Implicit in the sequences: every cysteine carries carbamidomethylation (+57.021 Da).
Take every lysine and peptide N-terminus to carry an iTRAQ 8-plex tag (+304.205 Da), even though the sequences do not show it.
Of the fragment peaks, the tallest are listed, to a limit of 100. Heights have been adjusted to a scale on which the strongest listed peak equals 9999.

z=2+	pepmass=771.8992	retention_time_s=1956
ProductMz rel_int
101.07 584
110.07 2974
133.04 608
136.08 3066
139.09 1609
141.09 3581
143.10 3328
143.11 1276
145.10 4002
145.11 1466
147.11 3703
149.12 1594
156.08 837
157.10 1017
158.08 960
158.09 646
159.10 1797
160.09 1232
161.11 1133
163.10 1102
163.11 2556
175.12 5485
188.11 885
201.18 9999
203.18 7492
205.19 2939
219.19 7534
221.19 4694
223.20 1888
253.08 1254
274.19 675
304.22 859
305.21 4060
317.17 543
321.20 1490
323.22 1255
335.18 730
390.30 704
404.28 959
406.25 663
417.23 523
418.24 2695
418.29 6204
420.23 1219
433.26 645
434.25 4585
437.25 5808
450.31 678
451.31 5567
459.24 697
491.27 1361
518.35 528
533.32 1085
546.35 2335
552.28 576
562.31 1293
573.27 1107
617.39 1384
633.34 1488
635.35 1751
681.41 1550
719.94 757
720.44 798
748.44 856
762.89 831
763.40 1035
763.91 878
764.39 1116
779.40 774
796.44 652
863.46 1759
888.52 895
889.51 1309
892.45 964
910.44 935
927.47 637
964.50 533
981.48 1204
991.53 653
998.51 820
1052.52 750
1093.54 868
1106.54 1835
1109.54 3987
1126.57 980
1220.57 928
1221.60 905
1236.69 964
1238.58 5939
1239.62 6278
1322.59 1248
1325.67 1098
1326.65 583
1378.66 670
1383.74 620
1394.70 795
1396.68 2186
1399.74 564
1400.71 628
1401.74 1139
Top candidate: EGAAMQVDYVR 0.99
Modified residues: only the fixed ones | Theoretical neutral mass: 1541.7815 Da | Explained intensity: 22% | Bond coverage: 10 of 10 | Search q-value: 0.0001 | Cleavage: one end was not made by the enzyme | Residues whose order the peaks leave open: none
Assigned peaks: Q immonium 101.07, Y immonium 136.08, y1-NH3 158.09, y1 175.12, y2 274.19, y5-H2O++ 317.17, a1 406.25, b1 434.25, y3 437.25, b2 491.27, y4 552.28, b3 562.31, b4 633.34, precursor-H2O++ 762.89, precursor-H2O++ iso1 763.40, b5 764.39, y6 779.40, b6 892.45, y7 910.44, y8 981.48, b7 991.53, y9 1052.52, b8 1106.54, y10 1109.54

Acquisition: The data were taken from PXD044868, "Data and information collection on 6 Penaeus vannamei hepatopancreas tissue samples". Sample source (organism): Penaeus vannamei. Recorded for this sample: material: hepatopancreas; treatment: white spot syndrome virus infection; time: 12 h post infection. The digestion used trypsin. Data acquired on Q Exactive HF.